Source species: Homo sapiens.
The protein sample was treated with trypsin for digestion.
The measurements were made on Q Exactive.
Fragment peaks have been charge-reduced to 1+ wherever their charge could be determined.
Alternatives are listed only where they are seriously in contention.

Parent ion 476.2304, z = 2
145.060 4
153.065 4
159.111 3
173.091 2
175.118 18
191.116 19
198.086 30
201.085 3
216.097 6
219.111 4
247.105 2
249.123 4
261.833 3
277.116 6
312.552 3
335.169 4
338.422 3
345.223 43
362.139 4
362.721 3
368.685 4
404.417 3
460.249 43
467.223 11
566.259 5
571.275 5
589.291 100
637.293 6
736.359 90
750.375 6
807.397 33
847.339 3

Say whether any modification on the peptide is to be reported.
The answer is no.

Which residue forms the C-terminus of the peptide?
R, arginine.

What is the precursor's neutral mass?
Computed: 950.446 Da. Method: (m/z − 1.00728) × 2.

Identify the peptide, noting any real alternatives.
{"GSAFEDGLR": "99%"}

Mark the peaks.
b2 = 145.060, y1 = 175.118, int AF-CO = 191.116, b3-H2O = 198.086, b3 = 216.097, int AF = 219.111, int FE-CO = 249.123, int FE = 277.116, y3 = 345.223, y6^2+ = 368.685, y4 = 460.249, precursor-H2O^2+ = 467.223, y5-H2O = 571.275, y5 = 589.291, y6 = 736.359, y7 = 807.397

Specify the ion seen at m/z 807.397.
At m/z 807.397: y7, corresponding to the last 7 residues (AFEDGLR), charge 1+.

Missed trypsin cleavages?
Count: 0.